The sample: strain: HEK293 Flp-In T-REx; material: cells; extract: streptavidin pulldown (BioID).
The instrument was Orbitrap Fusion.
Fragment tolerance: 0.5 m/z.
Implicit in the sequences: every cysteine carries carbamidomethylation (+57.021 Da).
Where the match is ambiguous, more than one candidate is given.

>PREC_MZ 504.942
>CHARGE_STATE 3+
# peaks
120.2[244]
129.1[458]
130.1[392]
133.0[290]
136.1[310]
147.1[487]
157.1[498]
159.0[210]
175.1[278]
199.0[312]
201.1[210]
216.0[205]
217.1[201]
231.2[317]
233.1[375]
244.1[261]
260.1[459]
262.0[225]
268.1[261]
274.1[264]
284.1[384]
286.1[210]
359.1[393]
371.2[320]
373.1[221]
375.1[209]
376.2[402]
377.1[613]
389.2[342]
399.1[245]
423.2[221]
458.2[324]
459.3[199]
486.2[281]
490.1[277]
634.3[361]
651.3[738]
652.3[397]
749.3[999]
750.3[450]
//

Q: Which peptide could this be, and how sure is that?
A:
  KFIDFIDTCLIK [confident, 99%]

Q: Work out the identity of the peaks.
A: 129.1 y1-H2O+, 147.1 y1+, 260.1 y2+, 371.2 b3-H2O+, 373.1 y3+, 375.1 y6++, 389.2 b3+, 423.2 y7-NH3++ or y7-H2O++, 486.2 b4-H2O+, 634.3 y5+, 651.3 b5+, 652.3 b5+ M+1, 749.3 y6+, 750.3 y6+ M+1

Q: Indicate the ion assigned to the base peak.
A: It is y6+ at m/z 749.3: the last 6 residues (DTCLIK), charge 1+.

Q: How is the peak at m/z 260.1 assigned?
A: Assignment for m/z 260.1: y2+, i.e. the last 2 residues (IK), charge 1+.

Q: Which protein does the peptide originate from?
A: Misshapen-like kinase 1 (MINK1, Q8N4C8), residues 261 to 272.